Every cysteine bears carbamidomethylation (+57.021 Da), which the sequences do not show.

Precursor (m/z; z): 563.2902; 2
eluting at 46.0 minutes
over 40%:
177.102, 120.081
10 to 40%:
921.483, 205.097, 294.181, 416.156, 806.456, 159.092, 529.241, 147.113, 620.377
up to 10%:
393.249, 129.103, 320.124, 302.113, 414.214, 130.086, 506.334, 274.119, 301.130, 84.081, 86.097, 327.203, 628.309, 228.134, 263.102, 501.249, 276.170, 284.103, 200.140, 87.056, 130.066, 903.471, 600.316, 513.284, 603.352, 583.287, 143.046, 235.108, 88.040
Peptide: GFDWNLVFK [confident]
Modifications: none
Explained intensity: 95%
Organism: Homo sapiens
Measured neutral mass: 1124.566 Da
Order taken from the database: G1-F2
Annotation: 84.081 (K-NH3 immonium), 86.097 (L/I immonium), 87.056 (N immonium), 88.040 (D immonium), 120.081 (F immonium), 129.103 (y1-H2O), 130.086 (y1-NH3), 147.113 (y1), 159.092 (W immonium), 177.102 (a2), 200.140 (int. NL-CO), 205.097 (b2), 228.134 (int. NL), 235.108 (int. FD-CO), 263.102 (int. FD), 276.170 (y2-H2O), 294.181 (y2), 301.130 (int. WN), 302.113 (b3-H2O), 320.124 (b3), 327.203 (int. NLV), 393.249 (y3), 414.214 (int. WNL), 416.156 (int. DWN), 506.334 (y4), 513.284 (int. WNLV), 529.241 (int. DWNL), 603.352 (y5-NH3), 620.377 (y5), 806.456 (y6), 903.471 (y7-H2O), 921.483 (y7)

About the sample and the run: Source organism: Homo sapiens. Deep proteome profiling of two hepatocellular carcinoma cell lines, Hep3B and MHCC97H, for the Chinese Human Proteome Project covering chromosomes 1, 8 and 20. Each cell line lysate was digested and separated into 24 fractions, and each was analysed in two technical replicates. Experimental condition: run type: fraction series; strain: Hep3B; material: cells; health: hepatocellular carcinoma; method: Q Exactive, data-dependent LC-MS/MS; fraction: fraction 17. These are HCD spectra.